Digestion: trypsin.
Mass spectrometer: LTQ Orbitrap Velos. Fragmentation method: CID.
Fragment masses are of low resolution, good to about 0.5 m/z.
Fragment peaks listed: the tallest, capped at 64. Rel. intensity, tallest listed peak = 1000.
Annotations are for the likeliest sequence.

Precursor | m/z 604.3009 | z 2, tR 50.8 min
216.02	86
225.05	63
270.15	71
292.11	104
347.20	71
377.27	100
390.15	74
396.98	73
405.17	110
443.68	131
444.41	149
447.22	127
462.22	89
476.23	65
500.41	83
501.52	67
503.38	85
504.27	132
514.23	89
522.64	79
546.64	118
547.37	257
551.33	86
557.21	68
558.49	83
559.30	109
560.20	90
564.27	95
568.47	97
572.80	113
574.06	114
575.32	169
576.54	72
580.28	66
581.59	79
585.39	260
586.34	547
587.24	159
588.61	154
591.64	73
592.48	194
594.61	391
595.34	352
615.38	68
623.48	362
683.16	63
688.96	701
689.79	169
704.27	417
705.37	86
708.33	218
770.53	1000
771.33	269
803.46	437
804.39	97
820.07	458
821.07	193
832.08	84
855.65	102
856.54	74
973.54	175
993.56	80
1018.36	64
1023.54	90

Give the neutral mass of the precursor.
Evaluating 2 × (m/z − 1.00728) gives 1206.587 Da.

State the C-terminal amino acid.
Arginine, written R.

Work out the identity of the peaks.
y7 803.46 | y6 704.27 | parent-H2O 2+ 595.34 | y9 973.54 | y5 575.32 | b5 504.27 | b4 405.17 | b3 292.11 | a4 377.27 | y7 isotope 804.39 | y4 462.22 | y6 isotope 705.37 | y3 347.20 | y5-H2O 557.21 | b6-H2O 615.38 | a5 476.23

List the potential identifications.
AYGLVELDGDR
Match confidence: 0.99
Other contenders: none found

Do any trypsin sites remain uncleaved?
Zero.